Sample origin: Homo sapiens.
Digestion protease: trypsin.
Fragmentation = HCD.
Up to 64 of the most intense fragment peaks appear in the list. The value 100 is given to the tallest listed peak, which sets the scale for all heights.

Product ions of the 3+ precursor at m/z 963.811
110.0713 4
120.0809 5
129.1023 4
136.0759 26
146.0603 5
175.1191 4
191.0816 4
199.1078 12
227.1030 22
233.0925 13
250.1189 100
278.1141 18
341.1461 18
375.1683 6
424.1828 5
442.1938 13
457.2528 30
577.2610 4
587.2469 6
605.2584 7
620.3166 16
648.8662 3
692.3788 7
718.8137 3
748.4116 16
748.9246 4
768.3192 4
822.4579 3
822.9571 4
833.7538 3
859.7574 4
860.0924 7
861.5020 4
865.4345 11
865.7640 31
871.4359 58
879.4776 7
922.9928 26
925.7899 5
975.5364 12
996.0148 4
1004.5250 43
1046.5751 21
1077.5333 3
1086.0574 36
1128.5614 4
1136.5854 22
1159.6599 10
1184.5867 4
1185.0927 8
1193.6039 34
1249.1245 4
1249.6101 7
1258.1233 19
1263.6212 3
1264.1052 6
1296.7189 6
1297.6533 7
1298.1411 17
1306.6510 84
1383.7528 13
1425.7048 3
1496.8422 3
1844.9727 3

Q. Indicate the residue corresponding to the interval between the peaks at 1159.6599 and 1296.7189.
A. Observed difference: 137.0590. Matching residue: histidine (H). Residue mass: 137.0589.

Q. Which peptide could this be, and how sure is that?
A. NYPENTYYSNFISHLANIKYPGQR
Est. probability: 90%
Runners-up: none

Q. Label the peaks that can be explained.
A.
| m/z | ion |
|---|---|
| 175.1191 | y1 |
| 457.2528 | y4 |
| 620.3166 | y5 |
| 748.4116 | y6 |
| 861.5020 | y7 |
| 975.5364 | y8 |
| 1046.5751 | y9 |
| 1159.6599 | y10 |
| 1296.7189 | y11 |
| 648.8662 | y11++ |
| 1383.7528 | y12 |
| 692.3788 | y12++ |
| 1496.8422 | y13 |
| 748.9246 | y13++ |
| 822.4579 | y14++ |
| 879.4776 | y15++ |
| 1844.9727 | y16 |
| 922.9928 | y16++ |
| 1004.5250 | y17++ |
| 1086.0574 | y18++ |
| 1136.5854 | y19++ |
| 1193.6039 | y20++ |
| 1258.1233 | y21++ |
| 1306.6510 | y22++ |
| 871.4359 | y22+++ |
| 925.7899 | y23+++ |
| 278.1141 | b2 |
| 375.1683 | b3 |
| 996.0148 | y17-NH3++ |
| 1185.0927 | y20-NH3++ |
| 1249.1245 | y21-H2O++ |
| 1249.6101 | y21-NH3++ |
| 1297.6533 | y22-H2O++ |
| 1298.1411 | y22-NH3++ |
| 250.1189 | a2 |
| 199.1078 | int. PE-CO |
| 227.1030 | int. PE |
| 341.1461 | int. PEN |
| 442.1938 | int. PENT |
| 605.2584 | int. PENTY |
| 768.3192 | int. PENTYY |
| 110.0713 | imm(H) |
| 120.0809 | imm(F) |
| 136.0759 | imm(Y) |
| 822.9571 | y14++ isotope |